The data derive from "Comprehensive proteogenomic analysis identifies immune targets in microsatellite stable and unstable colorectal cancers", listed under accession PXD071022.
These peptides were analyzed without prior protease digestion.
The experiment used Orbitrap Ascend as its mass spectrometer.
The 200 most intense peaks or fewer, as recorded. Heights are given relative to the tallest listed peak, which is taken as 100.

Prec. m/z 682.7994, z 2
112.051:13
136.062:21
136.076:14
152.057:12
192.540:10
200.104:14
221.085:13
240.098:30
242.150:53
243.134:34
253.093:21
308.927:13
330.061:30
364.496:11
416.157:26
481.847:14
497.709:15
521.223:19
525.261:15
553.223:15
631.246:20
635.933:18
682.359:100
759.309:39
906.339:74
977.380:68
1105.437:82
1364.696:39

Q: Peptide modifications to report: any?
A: Yes, it carries oxidation on M7.

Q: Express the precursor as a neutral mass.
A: Result 1363.584 Da; calc: (m/z − 1.00728) × 2.

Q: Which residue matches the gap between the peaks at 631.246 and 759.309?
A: The interval measures 128.063 and matches glutamine (Q), residue mass 128.059.

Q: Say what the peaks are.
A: {"1105.437": "b9", "906.339": "b7", "977.380": "b8", "242.150": "y2-H2O", "759.309": "b6", "243.134": "y2-NH3", "416.157": "b3", "253.093": "b2", "631.246": "b5", "553.223": "b9^2+", "200.104": "internal AQ", "136.076": "Y immonium"}

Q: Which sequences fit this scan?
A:
- DHYSQQM[Oxidation]AQQL (confidence 99%)

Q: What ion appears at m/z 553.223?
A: The ion at m/z 553.223 is b9^2+, corresponding to the first 9 residues (DHYSQQMAQ), charge 2+.

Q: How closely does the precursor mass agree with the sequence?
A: The deviation from the calculated m/z of 682.7986 is +1.2 ppm.